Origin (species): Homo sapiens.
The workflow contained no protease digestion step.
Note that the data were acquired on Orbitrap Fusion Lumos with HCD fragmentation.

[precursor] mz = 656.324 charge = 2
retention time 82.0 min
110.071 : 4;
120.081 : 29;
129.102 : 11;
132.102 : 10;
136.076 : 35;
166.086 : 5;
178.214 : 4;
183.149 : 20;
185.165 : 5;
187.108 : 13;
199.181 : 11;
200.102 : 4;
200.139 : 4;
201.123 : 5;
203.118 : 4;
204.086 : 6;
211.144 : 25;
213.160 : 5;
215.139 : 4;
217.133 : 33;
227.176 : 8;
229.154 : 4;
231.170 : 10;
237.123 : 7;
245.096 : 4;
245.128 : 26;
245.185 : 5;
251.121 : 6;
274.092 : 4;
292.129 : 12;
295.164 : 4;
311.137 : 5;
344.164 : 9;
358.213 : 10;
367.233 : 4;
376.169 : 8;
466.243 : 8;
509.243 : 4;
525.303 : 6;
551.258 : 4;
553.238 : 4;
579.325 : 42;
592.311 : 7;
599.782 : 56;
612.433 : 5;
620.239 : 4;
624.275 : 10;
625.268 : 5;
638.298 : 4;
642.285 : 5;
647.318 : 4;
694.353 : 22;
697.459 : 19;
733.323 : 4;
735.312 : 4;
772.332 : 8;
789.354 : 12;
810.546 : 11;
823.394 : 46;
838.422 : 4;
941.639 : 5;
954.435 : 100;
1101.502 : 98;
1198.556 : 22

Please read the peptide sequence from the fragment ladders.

The precursor ion (m/z 656.324, charge 2+) has a neutral mass of 1310.633 Da.

The y series goes from the C-terminus, and its starting value is water plus a proton (19.018):
y? 466.243: +447.225 = a gap, left open
y? 579.325: +113.082 = L/I
y? 694.353: +115.028 = D
y? 823.394: +129.041 = E
y? 954.435: +131.041 = M
y? 1101.502: +147.067 = F
y? 1198.556: +97.054 = P
Step from the last y ion to MH+: 113.08 = L/I

b ladder, starting at 1.007 for a proton, read from the N-terminus:
b2 211.144: +210.137 = a gap consistent with L/I + P
b3 358.213: +147.069 = F
b? 733.323: +375.110 = a gap, left open

What the steps support is LPFMEDL[gap 447.225]; they leave the rest open. Any L could be I.

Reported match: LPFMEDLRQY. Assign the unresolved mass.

RQY accounts for the 447.225 gap (calc. 447.223).
Calculated mass 1310.633 Da; observed 1310.633 Da.

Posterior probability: 99%
Ion assignments: 466.243 [y3], 579.325 [y4], 694.353 [y5], 823.394 [y6], 954.435 [y7], 1101.502 [y8], 551.258 [y8^2], 1198.556 [y9], 599.782 [y9^2], 211.144 [b2], 358.213 [b3], 733.323 [b6], 292.129 [y2-H2O], 183.149 [a2], 647.318 [precursor-H2O^2], 217.133 [int(PF-CO)], 245.128 [int(PF)], 376.169 [int(PFM)], 620.239 [int(PFMED)], 120.081 [imm F], 136.076 [imm Y]